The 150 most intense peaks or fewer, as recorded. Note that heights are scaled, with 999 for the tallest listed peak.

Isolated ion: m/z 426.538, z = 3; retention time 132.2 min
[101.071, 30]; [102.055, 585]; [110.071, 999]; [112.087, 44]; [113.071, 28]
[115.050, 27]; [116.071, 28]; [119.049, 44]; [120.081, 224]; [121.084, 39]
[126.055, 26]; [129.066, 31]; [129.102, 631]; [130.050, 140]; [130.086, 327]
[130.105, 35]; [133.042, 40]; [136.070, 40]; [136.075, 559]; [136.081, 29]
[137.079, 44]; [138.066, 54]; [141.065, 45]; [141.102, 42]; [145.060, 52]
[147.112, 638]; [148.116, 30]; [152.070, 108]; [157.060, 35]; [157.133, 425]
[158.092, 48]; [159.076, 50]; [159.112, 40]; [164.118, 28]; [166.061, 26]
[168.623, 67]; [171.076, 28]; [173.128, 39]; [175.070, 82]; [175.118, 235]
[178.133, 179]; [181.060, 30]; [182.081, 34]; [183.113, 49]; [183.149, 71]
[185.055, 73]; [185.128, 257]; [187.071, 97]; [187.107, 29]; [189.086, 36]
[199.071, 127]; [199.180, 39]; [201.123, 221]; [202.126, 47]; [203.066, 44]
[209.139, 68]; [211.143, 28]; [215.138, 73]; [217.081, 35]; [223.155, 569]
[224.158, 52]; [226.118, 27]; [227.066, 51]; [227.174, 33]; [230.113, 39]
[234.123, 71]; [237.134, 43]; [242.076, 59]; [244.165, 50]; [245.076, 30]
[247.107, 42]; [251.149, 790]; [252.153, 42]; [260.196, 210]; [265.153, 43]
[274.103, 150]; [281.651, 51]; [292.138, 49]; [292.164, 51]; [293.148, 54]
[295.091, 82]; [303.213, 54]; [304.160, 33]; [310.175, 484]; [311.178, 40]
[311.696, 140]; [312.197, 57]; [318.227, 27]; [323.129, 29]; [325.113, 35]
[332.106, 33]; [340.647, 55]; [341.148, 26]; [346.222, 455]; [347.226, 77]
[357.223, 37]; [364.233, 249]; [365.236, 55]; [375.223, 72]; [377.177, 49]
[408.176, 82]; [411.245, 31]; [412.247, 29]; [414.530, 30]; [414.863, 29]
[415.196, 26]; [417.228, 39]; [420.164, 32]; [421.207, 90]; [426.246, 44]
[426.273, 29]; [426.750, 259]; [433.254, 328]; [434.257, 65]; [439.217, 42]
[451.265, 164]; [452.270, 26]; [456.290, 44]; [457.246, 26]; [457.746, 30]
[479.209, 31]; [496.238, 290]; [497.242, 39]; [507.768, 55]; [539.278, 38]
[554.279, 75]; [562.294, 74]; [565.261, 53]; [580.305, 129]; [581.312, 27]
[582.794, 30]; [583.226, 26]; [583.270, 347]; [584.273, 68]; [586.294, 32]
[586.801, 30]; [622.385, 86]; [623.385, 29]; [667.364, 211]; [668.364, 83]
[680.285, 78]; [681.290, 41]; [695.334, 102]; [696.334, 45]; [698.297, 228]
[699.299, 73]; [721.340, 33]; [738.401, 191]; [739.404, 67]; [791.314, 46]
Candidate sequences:
  HLISEDSGEYK	99%
Chemical formula: C55H84N14O21 | Theoretical neutral mass: 1276.5935 Da | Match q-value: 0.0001 | Organism: Brugia malayi | Neutral mass: 1276.592 Da
Peak annotations:
102.055,E immonium
110.071,H immonium
129.102,y(1)-H2O
130.086,y(1)-NH3
130.105,y(1)-H2O isotope
136.075,Y immonium
137.079,Y immonium isotope
145.060,internal SG
147.112,y(1)
148.116,y(1) isotope
159.076,internal GE-CO
173.128,internal IS-CO
175.070,internal DS-CO
183.113,internal IS-H2O
185.055,internal DS-H2O
187.071,internal GE
189.086,internal SE-CO
199.071,internal SE-H2O
199.180,internal LI-CO
201.123,internal IS
202.126,internal IS isotope
203.066,internal DS
217.081,internal SE
223.155,a(2)
224.158,a(2) isotope
227.066,internal ED-H2O
227.174,internal LI
245.076,internal ED
251.149,b(2)
252.153,b(2) isotope
274.103,internal SGE
281.651,b(5)-H2O 2+
292.138,y(5) 2+
292.164,y(2)-H2O
293.148,y(2)-NH3
310.175,y(2)
311.178,y(2) isotope
332.106,internal SED
340.647,y(6)-H2O 2+
341.148,y(6)-H2O 2+ isotope
346.222,b(3)-H2O
347.226,b(3)-H2O isotope
364.233,b(3)
365.236,b(3) isotope
421.207,y(3)-H2O
433.254,b(4)-H2O
434.257,b(4)-H2O isotope
439.217,y(3)
451.265,b(4)
452.270,b(4) isotope
479.209,y(4)-NH3
496.238,y(4)
497.242,y(4) isotope
562.294,b(5)-H2O
565.261,y(5)-H2O
580.305,b(5)
581.312,b(5) isotope
583.270,y(5)
584.273,y(5) isotope
680.285,y(6)-H2O
681.290,y(6)-H2O isotope
695.334,b(6)
696.334,b(6) isotope
698.297,y(6)
699.299,y(6) isotope

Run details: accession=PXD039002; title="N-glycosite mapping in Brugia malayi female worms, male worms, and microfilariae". The sample derives from Brugia malayi. Experimental condition: material: whole worms; time: adult male; treatment: PNGase F deglycosylation in 18O water; extract: total tryptic peptides (no enrichment). Peptides were generated by digestion with trypsin. Spectra from Q Exactive.